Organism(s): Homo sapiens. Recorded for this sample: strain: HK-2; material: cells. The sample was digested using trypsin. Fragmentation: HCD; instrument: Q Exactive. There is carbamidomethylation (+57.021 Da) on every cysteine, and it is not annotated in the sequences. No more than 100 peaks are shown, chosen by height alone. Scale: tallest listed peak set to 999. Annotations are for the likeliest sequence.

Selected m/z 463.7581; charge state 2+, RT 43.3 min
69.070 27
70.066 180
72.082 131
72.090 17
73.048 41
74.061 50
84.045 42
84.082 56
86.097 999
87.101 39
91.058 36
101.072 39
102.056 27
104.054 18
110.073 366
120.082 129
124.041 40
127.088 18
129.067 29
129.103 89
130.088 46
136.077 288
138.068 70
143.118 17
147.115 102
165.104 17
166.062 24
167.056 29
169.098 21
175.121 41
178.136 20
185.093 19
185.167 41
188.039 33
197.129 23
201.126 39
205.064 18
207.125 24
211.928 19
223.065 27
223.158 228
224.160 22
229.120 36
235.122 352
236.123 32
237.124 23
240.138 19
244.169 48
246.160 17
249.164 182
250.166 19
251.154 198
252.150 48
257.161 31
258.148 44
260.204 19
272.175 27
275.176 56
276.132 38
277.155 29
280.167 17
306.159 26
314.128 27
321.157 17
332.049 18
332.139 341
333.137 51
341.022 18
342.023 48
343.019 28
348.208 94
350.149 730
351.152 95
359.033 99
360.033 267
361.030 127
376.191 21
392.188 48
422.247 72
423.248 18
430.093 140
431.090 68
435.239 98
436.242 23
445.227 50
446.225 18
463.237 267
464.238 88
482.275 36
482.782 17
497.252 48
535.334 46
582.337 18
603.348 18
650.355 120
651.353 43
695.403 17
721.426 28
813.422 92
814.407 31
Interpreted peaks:
y1 +K	147.115
y2 +Q	275.176
y3 +F	422.247
y4 +I	535.334
y5 +D	650.355
y6 +Y	813.422
b2 +IY	277.155
b3 +D	392.188
y1-H2O	129.103
y1-NH3	130.088
y2-NH3	258.148
a2	249.164
internal DIF	376.191
imm Q-NH3	84.045
imm K-NH3	84.082
imm L/I	86.097
imm Q	101.072
imm F	120.082
imm Y	136.077
imm L/I M+1	87.101
a2 M+1	250.166
y3 M+1	423.248
y5 M+1	651.353
Sequence: IYDIFQK, fairly confident, 90%
Modifications: none
Error: +11.6 ppm
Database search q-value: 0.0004
Neutral mass: 925.502 Da
Peptide ends: one end was not made by the enzyme
Stretches of unproven order: none